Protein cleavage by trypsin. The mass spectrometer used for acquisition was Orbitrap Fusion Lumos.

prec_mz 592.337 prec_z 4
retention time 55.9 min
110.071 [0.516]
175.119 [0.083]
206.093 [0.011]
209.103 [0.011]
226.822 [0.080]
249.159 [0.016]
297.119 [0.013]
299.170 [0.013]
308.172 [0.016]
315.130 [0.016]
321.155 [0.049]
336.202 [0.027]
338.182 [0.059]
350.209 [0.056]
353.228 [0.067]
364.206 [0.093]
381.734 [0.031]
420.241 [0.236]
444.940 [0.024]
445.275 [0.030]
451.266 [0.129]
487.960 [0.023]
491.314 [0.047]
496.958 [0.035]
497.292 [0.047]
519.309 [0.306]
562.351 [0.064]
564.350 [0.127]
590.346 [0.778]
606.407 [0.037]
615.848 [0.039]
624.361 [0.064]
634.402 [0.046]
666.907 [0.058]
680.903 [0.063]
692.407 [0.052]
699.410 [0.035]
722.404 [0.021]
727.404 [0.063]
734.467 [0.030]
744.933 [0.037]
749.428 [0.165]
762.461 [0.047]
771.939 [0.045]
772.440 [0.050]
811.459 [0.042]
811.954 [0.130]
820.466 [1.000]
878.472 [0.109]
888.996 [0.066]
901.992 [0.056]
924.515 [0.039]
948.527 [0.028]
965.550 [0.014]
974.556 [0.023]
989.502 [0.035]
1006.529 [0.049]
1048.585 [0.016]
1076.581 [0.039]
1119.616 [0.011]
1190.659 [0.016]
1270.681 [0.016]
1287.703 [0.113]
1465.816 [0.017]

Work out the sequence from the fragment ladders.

Neutral precursor mass: 2365.319 Da, from m/z 592.337 at charge 4+.

In the y series, reading runs from the C-terminus and begins at water plus a proton (19.018):
y1 175.119: +156.101 = R
y2 338.182: +163.063 = Y
y3 451.266: +113.084 = L/I
y4 564.350: +113.084 = L/I
y5 692.407: +128.057 = Q
y6 749.428: +57.021 = G
y7 878.472: +129.044 = E
y8 1006.529: +128.057 = Q
y9 1119.616: +113.087 = L/I
y10 1190.659: +71.043 = A
y11 1287.703: +97.044 = P
The last y ion falls 1078.62 short of MH+, which corresponds to an unresolved gap

b series, N-terminal end first, starting from the mass of a proton (1.007):
b1 420.241: +419.234 = D with the terminal +304.21
b2 519.309: +99.068 = V
b3 590.346: +71.037 = A
b4 727.404: +137.058 = H

Given the precursor mass, the b ion at 727.404 and the y ion at 1287.703 break bonds that are 352.23 apart: an unresolved gap

Reading, N- to C-terminus: [+304.2071]-DVAH[352.23]PALQEGQLLYR (unresolved stretches are given as masses). Any L could be I.

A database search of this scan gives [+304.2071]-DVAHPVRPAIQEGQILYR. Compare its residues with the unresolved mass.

- PVR: calculated 352.222, observed 352.23
The whole peptide comes to 2365.319 Da, against 2365.319 measured.

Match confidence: 99%
Peaks accounted for: immonium H = 110.071, y1 = 175.119, int(AH) = 209.103, int(QEG-H2O) = 297.119, int(GQI) = 299.170, int(VAH) = 308.172, int(QEG) = 315.130, y2-NH3 = 321.155, y2 = 338.182, int(PVR) = 353.228, b4++ = 364.206, b1 = 420.241, y3 = 451.266, a2 = 491.314, b11+++ = 496.958, b11+++ iso1 = 497.292, b2 = 519.309, a3 = 562.351, y4 = 564.350, b3 = 590.346, b9-NH3++ = 615.848, b9++ = 624.361, int(PVRPAI) = 634.402, b10++ = 680.903, y5 = 692.407, a4 = 699.410, y12++ = 722.404, b4 = 727.404, b11++ = 744.933, y6 = 749.428, y13++ = 771.939, y13++ iso1 = 772.440, y14-H2O++ = 811.459, y14-NH3++ = 811.954, y14++ = 820.466, y7 = 878.472, y15++ = 888.996, b14++ = 901.992, y16++ = 924.515, y8-NH3 = 989.502, y8 = 1006.529, y9 = 1119.616, y10 = 1190.659, y11-NH3 = 1270.681, y11 = 1287.703